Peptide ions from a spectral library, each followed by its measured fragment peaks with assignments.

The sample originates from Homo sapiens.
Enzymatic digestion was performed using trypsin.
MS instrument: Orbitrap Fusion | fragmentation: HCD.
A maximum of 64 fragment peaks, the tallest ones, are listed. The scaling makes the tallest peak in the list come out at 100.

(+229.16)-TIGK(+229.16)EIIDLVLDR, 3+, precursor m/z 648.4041
    112.09(2) = R-NH3 immonium
    120.08(3)
    158.09(4) = y1-NH3
    173.15(4)
    173.46(12)
    175.12(62) = y1
    176.16(3)
    229.12(2) = int(ID)
    230.17(19) = intact tag
    248.18(3)
    273.12(7) = y2-NH3
    290.15(3) = y2
    303.22(2) = a1
    331.22(11) = b1
    376.28(6)
    386.20(8) = y3-NH3
    403.23(3) = y3
    429.79(3) = b4 2+
    444.30(6) = b2
    480.32(3)
    494.32(22) = b5 2+
    502.30(3) = y4
    536.86(5)
    550.86(20) = b6 2+
    607.40(10) = b7 2+
    615.38(51) = y5
    616.84(2)
    633.40(4)
    633.73(10)
    642.40(16) = p-H2O 3+
    664.41(8)
    664.91(100) = b8 2+
    707.46(2)
    720.96(3)
    721.46(40) = b9 2+
    730.41(8) = y6
    750.45(13) = y11 2+
    756.99(3)
    770.50(3)
    770.99(30) = b10 2+
    807.00(16) = y12 2+
    827.53(4) = b11 2+
    843.49(10) = y7
    857.52(19)
    876.02(3)
    884.54(8)
    885.04(52) = b12 2+
    886.53(7)
    893.04(33)
    893.54(77)
    895.04(93)
    908.54(2)
    956.58(7) = y8
    998.61(2)
    1085.62(4) = y9
    1170.69(2)
    1171.69(7)
    1174.70(6)
    1611.96(3)
    1612.96(3)
    1628.96(4)
    1629.94(3)
    1634.98(3)
    1929.59(2)
How sure: confident, 99%